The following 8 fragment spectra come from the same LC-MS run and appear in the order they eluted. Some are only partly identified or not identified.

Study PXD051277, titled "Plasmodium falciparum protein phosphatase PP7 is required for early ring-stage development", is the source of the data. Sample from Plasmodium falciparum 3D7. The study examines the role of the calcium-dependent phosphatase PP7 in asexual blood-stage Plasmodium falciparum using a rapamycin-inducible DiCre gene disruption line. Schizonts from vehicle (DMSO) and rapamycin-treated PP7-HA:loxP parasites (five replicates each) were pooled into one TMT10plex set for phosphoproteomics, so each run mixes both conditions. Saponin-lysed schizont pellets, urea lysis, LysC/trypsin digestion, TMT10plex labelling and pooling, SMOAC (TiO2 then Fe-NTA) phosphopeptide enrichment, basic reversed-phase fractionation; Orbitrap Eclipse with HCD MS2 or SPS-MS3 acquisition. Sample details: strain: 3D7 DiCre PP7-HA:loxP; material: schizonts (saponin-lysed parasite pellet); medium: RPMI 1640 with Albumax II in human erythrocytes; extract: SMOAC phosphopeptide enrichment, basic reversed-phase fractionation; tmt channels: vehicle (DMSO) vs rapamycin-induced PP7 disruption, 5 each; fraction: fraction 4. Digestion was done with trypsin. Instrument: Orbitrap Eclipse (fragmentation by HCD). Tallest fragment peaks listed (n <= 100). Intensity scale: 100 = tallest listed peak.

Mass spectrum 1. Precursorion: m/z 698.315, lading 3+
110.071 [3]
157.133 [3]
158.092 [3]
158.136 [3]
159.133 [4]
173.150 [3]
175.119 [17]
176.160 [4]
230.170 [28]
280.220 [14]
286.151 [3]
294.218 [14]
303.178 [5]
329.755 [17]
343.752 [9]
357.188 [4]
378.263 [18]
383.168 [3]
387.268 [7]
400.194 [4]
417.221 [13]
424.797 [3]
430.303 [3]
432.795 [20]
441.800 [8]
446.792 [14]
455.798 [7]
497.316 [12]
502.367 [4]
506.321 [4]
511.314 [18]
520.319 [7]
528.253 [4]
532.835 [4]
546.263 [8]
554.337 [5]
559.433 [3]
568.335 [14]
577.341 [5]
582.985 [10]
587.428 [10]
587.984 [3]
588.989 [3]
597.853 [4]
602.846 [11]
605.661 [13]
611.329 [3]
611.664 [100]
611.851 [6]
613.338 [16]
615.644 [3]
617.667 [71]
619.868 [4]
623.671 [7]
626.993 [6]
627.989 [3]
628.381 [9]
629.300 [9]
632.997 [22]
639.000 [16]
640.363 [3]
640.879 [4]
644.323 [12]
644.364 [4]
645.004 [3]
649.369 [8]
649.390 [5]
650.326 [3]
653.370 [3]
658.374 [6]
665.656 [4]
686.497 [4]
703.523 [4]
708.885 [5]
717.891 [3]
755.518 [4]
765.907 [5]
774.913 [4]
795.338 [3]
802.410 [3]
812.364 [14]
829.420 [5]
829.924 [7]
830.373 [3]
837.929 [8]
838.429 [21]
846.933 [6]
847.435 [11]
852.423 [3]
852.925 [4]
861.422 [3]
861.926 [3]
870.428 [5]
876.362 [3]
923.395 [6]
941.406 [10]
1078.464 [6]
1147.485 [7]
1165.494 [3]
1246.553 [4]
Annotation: 110.071 = Imm-H, 158.092 = y1-NH3, 175.119 = y1, 230.170 = intact tag, 286.151 = y2-NH3, 294.218 = b1^2+, 303.178 = y2, 343.752 = b2^2+, 378.263 = b3-H3PO4^2+, 400.194 = y3-NH3, 417.221 = y3, 446.792 = b4-H3PO4^2+, 511.314 = b5-H3PO4^2+, 528.253 = y4-H2O, 546.263 = y4, 559.433 = a1, 568.335 = b6-H3PO4^2+, 587.428 = b1, 629.300 = y5-CH4SO, 665.656 = precursor-H3PO4^3+, 686.497 = b2, 755.518 = b3-H3PO4, 876.362 = y7-H3PO4
Best match: [TMT6plex]-K[TMT6plex]VS[Phospho]HENS[Phospho]M[Oxidation]ENQR (0.99)
Mods: a TMT 6/10/11-plex tag on the N-terminus, a TMT 6/10/11-plex tag on K1, phosphorylation on S3, phosphorylation on S7 and oxidation on M8
Calculated mass: 2091.9216 Da
Residues the ladder does not order: S3-M8

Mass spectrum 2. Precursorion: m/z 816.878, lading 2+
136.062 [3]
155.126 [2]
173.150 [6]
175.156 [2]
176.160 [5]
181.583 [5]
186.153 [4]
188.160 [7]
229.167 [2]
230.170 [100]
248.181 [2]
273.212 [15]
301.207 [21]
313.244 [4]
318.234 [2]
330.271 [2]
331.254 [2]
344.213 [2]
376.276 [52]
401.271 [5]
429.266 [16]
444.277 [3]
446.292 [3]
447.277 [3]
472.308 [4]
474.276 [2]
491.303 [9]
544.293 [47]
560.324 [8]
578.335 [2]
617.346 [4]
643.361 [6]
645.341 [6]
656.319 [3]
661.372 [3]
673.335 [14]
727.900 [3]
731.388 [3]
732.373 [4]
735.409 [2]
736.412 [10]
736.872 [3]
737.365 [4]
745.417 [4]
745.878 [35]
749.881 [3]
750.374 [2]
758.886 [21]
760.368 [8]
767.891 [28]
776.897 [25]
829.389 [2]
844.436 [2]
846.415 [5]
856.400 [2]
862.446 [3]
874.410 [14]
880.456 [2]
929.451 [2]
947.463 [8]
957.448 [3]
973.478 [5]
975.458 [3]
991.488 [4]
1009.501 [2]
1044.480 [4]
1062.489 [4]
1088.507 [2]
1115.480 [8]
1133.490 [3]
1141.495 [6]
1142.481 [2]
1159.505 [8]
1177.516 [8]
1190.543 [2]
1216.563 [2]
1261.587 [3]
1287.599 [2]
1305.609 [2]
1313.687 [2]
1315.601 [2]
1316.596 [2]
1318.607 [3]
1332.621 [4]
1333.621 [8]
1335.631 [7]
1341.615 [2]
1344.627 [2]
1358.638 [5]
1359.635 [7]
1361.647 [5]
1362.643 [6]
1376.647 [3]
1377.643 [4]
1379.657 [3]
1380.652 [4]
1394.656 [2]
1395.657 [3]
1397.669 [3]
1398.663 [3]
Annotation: 230.170 = intact tag, 273.212 = a1, 301.207 = b1, 376.276 = y1, 401.271 = a2, 429.266 = b2, 474.276 = y2-NH3, 491.303 = y2, 544.293 = b3, 560.324 = y3-H3PO4, 645.341 = a4, 661.372 = y4-H3PO4, 673.335 = b4, 732.373 = a5, 760.368 = b5, 767.891 = precursor-H3PO4^2+, 846.415 = a6, 856.400 = b6-H2O, 862.446 = y6-H3PO4, 874.410 = b6, 947.463 = a7, 957.448 = b7-H2O, 975.458 = b7, 991.488 = y7-H3PO4, 1044.480 = b8-H3PO4, 1159.505 = b9-H3PO4
Best match: [TMT6plex]-AQDESNTS[Phospho]DK[TMT6plex] (0.85) / [TMT6plex]-AQDESNT[Phospho]SDK[TMT6plex] (0.15)
Localization is not certain.
Mods: a TMT 6/10/11-plex tag on the N-terminus, phosphorylation on S8 and a TMT 6/10/11-plex tag on K10
Calculated mass: 1631.7446 Da
Residues the ladder does not order: none

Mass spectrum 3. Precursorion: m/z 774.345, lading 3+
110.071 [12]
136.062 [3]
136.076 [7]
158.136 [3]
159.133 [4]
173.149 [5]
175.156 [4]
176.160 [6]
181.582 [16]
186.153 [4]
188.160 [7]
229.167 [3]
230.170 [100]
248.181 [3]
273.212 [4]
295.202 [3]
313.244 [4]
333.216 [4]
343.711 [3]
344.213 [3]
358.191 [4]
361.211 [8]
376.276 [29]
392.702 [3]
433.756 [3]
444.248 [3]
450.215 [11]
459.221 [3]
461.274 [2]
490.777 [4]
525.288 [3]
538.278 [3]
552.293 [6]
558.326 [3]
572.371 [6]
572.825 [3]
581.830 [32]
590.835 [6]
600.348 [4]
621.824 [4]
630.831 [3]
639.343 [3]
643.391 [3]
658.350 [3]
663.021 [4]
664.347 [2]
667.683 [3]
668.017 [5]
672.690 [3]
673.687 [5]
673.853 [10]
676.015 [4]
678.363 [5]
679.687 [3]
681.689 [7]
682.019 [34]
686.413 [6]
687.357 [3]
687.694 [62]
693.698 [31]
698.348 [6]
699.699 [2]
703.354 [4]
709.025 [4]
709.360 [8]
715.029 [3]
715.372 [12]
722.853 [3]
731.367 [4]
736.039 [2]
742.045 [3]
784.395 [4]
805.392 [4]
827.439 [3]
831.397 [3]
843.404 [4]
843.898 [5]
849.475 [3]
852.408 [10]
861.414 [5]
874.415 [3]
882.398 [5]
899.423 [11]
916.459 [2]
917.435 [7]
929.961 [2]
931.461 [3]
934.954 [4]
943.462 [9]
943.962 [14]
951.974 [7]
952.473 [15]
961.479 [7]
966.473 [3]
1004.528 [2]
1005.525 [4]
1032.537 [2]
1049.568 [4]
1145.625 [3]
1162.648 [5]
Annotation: 136.076 = Imm-Y, 230.170 = intact tag, 295.202 = y3^2+, 333.216 = a1, 343.711 = y4-NH3^2+, 361.211 = b1, 376.276 = y1, 433.756 = y5^2+, 444.248 = b2-CH4SO, 490.777 = y6^2+, 525.288 = y7-H3PO4^2+, 572.371 = y3-NH3, 581.830 = y8-H3PO4^2+, 600.348 = b3-CH4SO, 639.343 = y9-H3PO4^2+, 664.347 = b3, 686.413 = y4-NH3, 715.372 = b4-CH4SO, 849.475 = y5-NH3, 1049.568 = y7-H3PO4, 1162.648 = y8-H3PO4
Best match: [TMT6plex]-MM[Oxidation]RDS[Phospho]DLS[Phospho]NYNGRK[TMT6plex] (0.85) / [TMT6plex]-M[Oxidation]MRDS[Phospho]DLS[Phospho]NYNGRK[TMT6plex] (0.10)
Localization is not certain.
Mods: a TMT 6/10/11-plex tag on the N-terminus, oxidation on M2, phosphorylation on S5, phosphorylation on S8 and a TMT 6/10/11-plex tag on K14
Calculated mass: 2320.0148 Da
Residues the ladder does not order: M2-R3, D4-S8, Y10-N11, G12-R13

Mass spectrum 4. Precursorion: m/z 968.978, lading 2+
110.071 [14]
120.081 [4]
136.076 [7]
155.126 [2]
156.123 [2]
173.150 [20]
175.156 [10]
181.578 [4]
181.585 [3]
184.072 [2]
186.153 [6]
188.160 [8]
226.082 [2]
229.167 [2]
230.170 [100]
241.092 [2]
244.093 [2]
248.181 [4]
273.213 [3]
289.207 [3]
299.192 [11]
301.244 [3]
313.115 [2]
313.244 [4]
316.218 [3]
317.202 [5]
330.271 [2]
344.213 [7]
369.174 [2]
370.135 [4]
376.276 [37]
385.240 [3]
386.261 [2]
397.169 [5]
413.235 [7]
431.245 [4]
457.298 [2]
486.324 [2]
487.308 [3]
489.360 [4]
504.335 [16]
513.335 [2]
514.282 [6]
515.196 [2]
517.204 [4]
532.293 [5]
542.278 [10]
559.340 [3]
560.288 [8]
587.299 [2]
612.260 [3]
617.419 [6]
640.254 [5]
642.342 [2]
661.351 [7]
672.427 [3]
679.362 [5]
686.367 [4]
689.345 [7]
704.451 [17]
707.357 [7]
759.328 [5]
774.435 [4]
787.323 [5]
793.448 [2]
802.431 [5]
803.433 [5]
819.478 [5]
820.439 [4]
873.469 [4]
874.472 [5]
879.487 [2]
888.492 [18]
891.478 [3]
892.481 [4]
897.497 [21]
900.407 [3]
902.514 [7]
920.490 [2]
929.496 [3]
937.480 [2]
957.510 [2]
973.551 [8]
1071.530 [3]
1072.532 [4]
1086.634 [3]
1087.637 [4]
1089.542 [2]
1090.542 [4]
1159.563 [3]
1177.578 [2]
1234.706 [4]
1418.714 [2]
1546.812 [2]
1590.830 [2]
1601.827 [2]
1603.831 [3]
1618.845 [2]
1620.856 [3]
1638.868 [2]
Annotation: 120.081 = Imm-F, 230.170 = intact tag, 369.174 = a1, 376.276 = y1, 397.169 = b1, 413.235 = b2-H3PO4, 486.324 = y2-H2O, 487.308 = y2-NH3, 504.335 = y2, 542.278 = b3-H3PO4, 612.260 = a3, 617.419 = y3, 640.254 = b3, 689.345 = b4-H3PO4, 704.451 = y4, 759.328 = a4, 787.323 = b4, 802.431 = b5-H3PO4, 803.433 = b5-H3PO4 isotope, 819.478 = y5, 873.469 = b6-H3PO4, 900.407 = b5, 902.514 = y6-CH4SO, 973.551 = y7-CH4SO, 1086.634 = y8-CH4SO, 1087.637 = y8-CH4SO isotope
Best match: [TMT6plex]-S[Phospho]NEFLAM[Oxidation]DSIQK[TMT6plex] (0.99)
Mods: a TMT 6/10/11-plex tag on the N-terminus, phosphorylation on S1, oxidation on M7 and a TMT 6/10/11-plex tag on K12
Calculated mass: 1935.9419 Da
Residues the ladder does not order: N2-E3, A6-M7

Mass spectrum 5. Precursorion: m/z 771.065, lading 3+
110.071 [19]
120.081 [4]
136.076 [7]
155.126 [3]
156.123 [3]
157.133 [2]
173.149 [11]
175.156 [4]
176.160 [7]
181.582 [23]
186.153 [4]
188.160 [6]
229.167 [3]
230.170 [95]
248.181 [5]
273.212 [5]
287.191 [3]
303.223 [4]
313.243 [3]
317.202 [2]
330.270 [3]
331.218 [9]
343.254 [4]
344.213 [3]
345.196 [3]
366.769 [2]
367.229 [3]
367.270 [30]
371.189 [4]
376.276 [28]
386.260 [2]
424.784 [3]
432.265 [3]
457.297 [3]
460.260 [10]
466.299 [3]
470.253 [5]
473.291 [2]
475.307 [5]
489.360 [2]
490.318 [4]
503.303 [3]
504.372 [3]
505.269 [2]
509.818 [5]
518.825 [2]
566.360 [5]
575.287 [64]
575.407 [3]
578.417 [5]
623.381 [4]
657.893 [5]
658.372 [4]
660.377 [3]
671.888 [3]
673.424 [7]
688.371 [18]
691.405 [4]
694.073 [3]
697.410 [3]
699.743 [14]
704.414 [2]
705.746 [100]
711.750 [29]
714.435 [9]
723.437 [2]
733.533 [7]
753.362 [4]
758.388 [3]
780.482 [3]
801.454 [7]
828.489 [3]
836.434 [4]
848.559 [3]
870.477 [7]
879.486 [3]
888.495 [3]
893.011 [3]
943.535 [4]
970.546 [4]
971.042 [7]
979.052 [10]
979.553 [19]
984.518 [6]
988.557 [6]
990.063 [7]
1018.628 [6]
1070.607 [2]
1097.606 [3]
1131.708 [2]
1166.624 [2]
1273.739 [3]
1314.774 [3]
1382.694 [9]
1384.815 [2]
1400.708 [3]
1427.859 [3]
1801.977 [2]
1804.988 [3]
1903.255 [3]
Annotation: 230.170 = intact tag, 303.223 = a1, 331.218 = b1, 367.270 = y2^2+, 376.276 = y1, 424.784 = y3^2+, 432.265 = a2, 460.260 = b2, 466.299 = y4-H2O^2+, 475.307 = y4^2+, 509.818 = y5-H3PO4^2+, 566.360 = y6-H3PO4^2+, 575.287 = b3, 623.381 = y7-H3PO4^2+, 660.377 = a4, 688.371 = b4, 733.533 = y2, 801.454 = b5, 848.559 = y3, 870.477 = b6-H3PO4, 984.518 = b7-H3PO4, 1018.628 = y5-H3PO4, 1097.606 = b8-H3PO4, 1131.708 = y6-H3PO4
Best match: [TMT6plex]-TEDIIS[Phospho]NIS[Phospho]TDK[TMT6plex]K[TMT6plex] (0.80) / [TMT6plex]-TEDIIS[Phospho]NIST[Phospho]DK[TMT6plex]K[TMT6plex] (0.20)
Localization is not certain.

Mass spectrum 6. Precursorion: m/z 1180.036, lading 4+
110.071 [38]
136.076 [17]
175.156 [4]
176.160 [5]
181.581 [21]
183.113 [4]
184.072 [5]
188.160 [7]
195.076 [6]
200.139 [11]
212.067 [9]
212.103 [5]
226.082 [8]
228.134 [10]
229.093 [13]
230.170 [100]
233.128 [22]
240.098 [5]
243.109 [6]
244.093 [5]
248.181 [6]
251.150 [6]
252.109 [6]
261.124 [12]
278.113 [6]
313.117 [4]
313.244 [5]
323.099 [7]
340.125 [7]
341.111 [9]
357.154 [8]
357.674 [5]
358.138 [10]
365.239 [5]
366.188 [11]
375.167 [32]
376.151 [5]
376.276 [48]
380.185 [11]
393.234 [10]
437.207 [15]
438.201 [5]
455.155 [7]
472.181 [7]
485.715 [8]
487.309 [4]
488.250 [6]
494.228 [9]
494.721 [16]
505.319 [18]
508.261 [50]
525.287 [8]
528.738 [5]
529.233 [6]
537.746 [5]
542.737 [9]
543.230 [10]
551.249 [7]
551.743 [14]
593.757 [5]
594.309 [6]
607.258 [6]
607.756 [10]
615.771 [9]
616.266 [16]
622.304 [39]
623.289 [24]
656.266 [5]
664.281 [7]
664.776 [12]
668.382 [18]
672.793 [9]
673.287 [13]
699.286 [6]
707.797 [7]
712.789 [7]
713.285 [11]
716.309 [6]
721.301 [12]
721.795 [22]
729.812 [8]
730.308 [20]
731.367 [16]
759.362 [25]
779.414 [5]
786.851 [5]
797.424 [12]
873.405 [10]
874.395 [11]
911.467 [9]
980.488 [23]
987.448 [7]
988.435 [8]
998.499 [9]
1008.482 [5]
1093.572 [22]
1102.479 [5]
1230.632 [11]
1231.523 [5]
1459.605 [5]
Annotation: 110.071 = Imm-H, 136.076 = Imm-Y, 200.139 = int(NL-CO), 212.103 = int(NP), 226.082 = int(NE-H2O), 228.134 = int(NL), 229.093 = int(NN), 230.170 = intact tag, 233.128 = int(PY-CO), 243.109 = int(QN), 244.093 = int(NE), 251.150 = int(HI), 252.109 = int(NH), 261.124 = int(PY), 278.113 = int(YN), 340.125 = int(NNE-H2O), 357.154 = int(QNN), 358.138 = int(NNE), 365.239 = a1, 375.167 = int(NPY), 376.276 = y1, 380.185 = b4^2+, 393.234 = b1, 437.207 = b5^2+, 472.181 = int(NNNE), 485.715 = b6-NH3^2+, 487.309 = y2-H2O, 488.250 = int(INPY), 494.228 = b6^2+, 505.319 = y2, 508.261 = b2, 542.737 = b7-NH3^2+, 551.249 = b7^2+, 594.309 = a3, 607.258 = b8-NH3^2+, 615.771 = b8^2+, 622.304 = b3, 664.281 = b9-NH3^2+, 668.382 = y3, 672.793 = b9^2+, 721.301 = b10-NH3^2+, 729.812 = b10^2+, 731.367 = a4, 759.362 = b4, 779.414 = y4-H2O, 797.424 = y4, 873.405 = b5, 911.467 = y5, 980.488 = y6-H3PO4, 987.448 = b6, 1093.572 = y7-H3PO4, 1230.632 = y8-H3PO4
Best match: [TMT6plex]-YDNHNNNENNLINPYNLEQNNQTFNQHIS[Phospho]NEYEK[TMT6plex] (0.98)
Mods: a TMT 6/10/11-plex tag on the N-terminus, phosphorylation on S29 and a TMT 6/10/11-plex tag on K34
Calculated mass: 4716.1308 Da
Residues the ladder does not order: L11-S29

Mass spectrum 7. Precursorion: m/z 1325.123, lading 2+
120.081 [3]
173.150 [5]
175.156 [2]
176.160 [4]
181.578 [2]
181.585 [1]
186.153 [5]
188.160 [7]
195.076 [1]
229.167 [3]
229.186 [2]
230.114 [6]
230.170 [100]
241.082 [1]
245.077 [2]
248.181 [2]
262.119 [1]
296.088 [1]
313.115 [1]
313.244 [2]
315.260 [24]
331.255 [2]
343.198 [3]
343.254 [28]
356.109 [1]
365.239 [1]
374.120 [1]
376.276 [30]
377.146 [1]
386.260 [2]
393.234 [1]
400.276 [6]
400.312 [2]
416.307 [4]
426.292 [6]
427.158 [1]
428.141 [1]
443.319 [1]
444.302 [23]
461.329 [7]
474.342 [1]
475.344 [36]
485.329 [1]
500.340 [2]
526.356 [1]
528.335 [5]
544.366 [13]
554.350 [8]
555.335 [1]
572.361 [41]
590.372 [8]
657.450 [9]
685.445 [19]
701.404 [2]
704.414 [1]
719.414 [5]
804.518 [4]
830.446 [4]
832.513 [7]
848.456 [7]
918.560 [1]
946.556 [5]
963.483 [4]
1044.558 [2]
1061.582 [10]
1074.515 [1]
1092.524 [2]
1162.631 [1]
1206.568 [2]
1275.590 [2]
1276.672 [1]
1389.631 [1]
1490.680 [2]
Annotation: 120.081 = Imm-F, 230.114 = int(TQ), 230.170 = intact tag, 245.077 = int(ED), 262.119 = int(FN), 315.260 = a1, 343.198 = int(TQL), 343.254 = b1, 356.109 = int(EDE-H2O), 374.120 = int(EDE), 376.276 = y1, 377.146 = int(FND), 416.307 = a2, 426.292 = b2-H2O, 444.302 = b2, 475.344 = y2, 544.366 = a3, 554.350 = b3-H2O, 555.335 = b3-NH3, 572.361 = b3, 590.372 = y3, 657.450 = a4, 685.445 = b4, 701.404 = y4-H2O, 719.414 = y4, 804.518 = a5, 830.446 = y5-H2O, 832.513 = b5, 848.456 = y5, 918.560 = a6, 946.556 = b6, 963.483 = y6, 1044.558 = b7-NH3, 1061.582 = b7, 1074.515 = y7-H2O, 1092.524 = y7, 1162.631 = b8, 1206.568 = y8, 1275.590 = y9-H3PO4, 1276.672 = b9, 1389.631 = y10-H3PO4, 1490.680 = y11-H3PO4
Best match: [TMT6plex]-ITQLFNDTNS[Phospho]NEDEEDVK[TMT6plex] (0.99)
Mods: a TMT 6/10/11-plex tag on the N-terminus, phosphorylation on S10 and a TMT 6/10/11-plex tag on K18
Calculated mass: 2648.2260 Da
Residues the ladder does not order: none

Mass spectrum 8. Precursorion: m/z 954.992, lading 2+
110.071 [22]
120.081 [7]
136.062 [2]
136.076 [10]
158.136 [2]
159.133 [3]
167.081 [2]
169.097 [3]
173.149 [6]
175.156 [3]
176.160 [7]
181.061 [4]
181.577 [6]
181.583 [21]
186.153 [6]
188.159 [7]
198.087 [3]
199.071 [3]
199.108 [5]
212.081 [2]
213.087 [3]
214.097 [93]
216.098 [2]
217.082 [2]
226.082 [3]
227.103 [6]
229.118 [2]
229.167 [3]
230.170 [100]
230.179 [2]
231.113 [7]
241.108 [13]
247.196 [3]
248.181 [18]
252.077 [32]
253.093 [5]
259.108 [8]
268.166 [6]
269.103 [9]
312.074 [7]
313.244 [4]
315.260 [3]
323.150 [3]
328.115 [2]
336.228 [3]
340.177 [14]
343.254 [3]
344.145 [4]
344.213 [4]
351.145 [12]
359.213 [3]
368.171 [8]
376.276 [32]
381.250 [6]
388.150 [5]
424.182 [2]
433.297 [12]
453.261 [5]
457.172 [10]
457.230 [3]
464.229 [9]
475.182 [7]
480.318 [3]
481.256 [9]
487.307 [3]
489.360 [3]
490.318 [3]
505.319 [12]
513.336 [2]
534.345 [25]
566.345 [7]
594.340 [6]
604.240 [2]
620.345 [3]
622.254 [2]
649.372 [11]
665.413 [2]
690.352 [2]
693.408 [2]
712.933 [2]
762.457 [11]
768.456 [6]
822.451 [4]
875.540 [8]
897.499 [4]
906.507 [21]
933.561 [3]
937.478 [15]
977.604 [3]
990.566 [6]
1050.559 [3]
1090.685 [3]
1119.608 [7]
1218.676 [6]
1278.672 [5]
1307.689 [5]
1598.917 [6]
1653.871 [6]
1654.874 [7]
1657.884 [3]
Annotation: 120.081 = Imm-F, 230.170 = intact tag, 259.108 = b2-H3PO4, 376.276 = y1, 388.150 = b3-H3PO4, 475.182 = b4-H3PO4, 487.307 = y2-H2O, 505.319 = y2, 620.345 = y3, 622.254 = b5-H3PO4, 977.604 = y4, 1090.685 = y5
Best match: [Acetyl]-S[Phospho]FESFVLK[TMT6plex]DEK[TMT6plex] (0.85)
Mods: acetylation on the N-terminus, phosphorylation on S1, a TMT 6/10/11-plex tag on K8 and a TMT 6/10/11-plex tag on K11
Calculated mass: 1907.9687 Da
Residues the ladder does not order: S1-V6